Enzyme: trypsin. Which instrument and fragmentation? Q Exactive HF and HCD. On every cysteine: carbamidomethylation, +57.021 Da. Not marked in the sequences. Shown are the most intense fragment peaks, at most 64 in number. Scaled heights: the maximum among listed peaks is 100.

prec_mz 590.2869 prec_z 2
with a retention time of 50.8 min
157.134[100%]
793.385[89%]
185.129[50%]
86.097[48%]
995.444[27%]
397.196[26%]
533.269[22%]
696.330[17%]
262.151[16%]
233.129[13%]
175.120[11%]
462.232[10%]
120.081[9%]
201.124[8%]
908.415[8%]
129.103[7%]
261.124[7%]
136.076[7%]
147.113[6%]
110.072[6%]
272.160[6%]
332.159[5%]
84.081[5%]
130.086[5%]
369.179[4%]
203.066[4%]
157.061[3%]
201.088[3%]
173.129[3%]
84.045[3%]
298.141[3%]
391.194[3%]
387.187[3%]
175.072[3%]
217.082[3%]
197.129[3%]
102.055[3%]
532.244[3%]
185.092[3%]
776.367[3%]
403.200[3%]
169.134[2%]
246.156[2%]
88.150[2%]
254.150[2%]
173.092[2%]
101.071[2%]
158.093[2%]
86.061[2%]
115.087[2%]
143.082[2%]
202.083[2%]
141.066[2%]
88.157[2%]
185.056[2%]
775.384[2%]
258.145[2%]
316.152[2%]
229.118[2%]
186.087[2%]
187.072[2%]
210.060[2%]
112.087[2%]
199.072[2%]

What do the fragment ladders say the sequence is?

Precursor m/z 590.2869 at 2+ works out to 1178.559 Da neutral mass.

y-ion ladder, read starting at the C-terminus, from H2O plus a proton (19.018):
y1 175.120: +156.102 = R
y2 262.151: +87.031 = S
y3 391.194: +129.043 = E
y4 462.232: +71.038 = A
y5 533.269: +71.037 = A
y6 696.330: +163.061 = Y
y7 793.385: +97.055 = P
y8 908.415: +115.030 = D
y9 995.444: +87.029 = S
Remaining mass between the last y ion and MH+: 184.12 = a gap that fits A + L/I (order open)

b fragments, read from the N-terminus, starting with one proton (1.007):
b2 185.129: +184.122 = a gap that fits A + L/I (order open)
b3 272.160: +87.031 = S
b4 387.187: +115.027 = D

So far the sequence reads [gap 184.122]SDPYAAESR, with masses in place of the unread parts.

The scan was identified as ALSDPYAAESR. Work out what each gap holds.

- AL: calculated 184.121, observed 184.122
Peptide mass: 1178.557 Da (calculated).

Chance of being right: 0.99
Interpreted peaks: 84.045 Imm-E-18 | 86.097 Imm-L/I | 102.055 Imm-E | 112.087 Imm-R-17 | 115.087 int AA-28 | 136.076 Imm-Y | 143.082 int AA | 157.134 a2 | 158.093 y1-17 | 173.092 int AE-28 | 173.129 int LS-28 | 175.072 int SD-28 | 175.120 y1 | 185.056 int SD-18 | 185.129 b2 | 199.072 int ES-18 | 201.088 int AE | 201.124 int LS | 203.066 int SD | 217.082 int ES | 233.129 int PY-28 | 254.150 b3-18 | 261.124 int PY | 262.151 y2 | 272.160 b3 | 298.141 int LSD-18 | 316.152 int LSD | 332.159 int PYA | 369.179 b4-18 | 387.187 b4 | 391.194 y3 | 397.196 y7(2+) | 403.200 int PYAA | 462.232 y4 | 532.244 int PYAAE | 533.269 y5 | 696.330 y6 | 793.385 y7 | 908.415 y8 | 995.444 y9